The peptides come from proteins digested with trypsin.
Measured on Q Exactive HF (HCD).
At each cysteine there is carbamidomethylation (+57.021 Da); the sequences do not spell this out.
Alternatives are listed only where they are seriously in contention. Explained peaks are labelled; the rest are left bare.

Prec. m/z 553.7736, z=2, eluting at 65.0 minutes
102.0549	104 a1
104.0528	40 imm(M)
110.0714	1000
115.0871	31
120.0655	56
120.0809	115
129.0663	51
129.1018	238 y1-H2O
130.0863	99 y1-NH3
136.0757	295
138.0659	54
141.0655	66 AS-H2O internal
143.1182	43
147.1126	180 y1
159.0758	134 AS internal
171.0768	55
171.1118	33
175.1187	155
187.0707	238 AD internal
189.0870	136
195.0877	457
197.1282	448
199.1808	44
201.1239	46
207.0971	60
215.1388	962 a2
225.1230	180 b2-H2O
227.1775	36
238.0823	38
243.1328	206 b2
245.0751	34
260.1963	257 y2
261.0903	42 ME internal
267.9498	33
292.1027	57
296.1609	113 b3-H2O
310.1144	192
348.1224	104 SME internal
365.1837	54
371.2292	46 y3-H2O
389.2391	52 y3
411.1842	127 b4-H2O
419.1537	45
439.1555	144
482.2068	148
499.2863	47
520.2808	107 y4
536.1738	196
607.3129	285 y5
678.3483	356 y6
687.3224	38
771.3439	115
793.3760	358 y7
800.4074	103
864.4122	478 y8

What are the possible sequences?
{"ELADASMELK": "99%"}